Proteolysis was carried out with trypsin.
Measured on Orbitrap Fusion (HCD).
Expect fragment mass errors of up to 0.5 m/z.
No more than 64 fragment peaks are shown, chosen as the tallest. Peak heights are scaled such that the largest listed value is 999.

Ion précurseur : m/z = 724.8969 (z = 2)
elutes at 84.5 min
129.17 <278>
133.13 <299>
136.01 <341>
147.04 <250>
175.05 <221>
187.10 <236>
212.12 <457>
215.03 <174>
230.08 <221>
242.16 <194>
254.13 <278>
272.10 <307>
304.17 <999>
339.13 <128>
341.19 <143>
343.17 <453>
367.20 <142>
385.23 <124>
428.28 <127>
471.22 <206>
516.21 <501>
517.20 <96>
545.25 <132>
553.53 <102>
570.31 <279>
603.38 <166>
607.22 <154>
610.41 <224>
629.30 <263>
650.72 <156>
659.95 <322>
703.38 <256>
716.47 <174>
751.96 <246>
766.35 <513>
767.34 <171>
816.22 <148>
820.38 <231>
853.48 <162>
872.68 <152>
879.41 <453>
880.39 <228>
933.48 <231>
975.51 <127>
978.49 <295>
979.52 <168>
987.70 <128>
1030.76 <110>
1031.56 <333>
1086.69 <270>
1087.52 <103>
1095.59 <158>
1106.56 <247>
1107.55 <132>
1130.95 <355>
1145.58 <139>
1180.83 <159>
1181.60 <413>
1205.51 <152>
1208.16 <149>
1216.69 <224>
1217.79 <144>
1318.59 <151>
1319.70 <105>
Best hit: (carb)-SVLQVLHIPDER
Confidence: 85%
Formula: C63H105N19O20
Precursor error: +0.6 ppm
Share of listed intensity explained: 49%
Residues the ladder does not order: P9-D10
Explained peaks: 304.17 = y2 | 766.35 = y6 | 516.21 = y4 | 212.12 = b2-H2O | 879.41 = y7 | 343.17 = b3 | 659.95 = y11^2+ | 978.49 = y8 | 570.31 = b5 | 629.30 = y5 | 1106.56 = y9 | 820.38 = b7 | 933.48 = b8 | 880.39 = y7 iso1 | 610.41 = y10^2+ | 230.08 = b2 | 175.05 = y1 | 471.22 = b4 | 767.34 = y6 iso1 | 979.52 = y8 iso1 | 1318.59 = y11 | 1145.58 = b10 | 1107.55 = y9 iso1 | 1319.70 = y11 iso1 | 517.20 = y4 iso1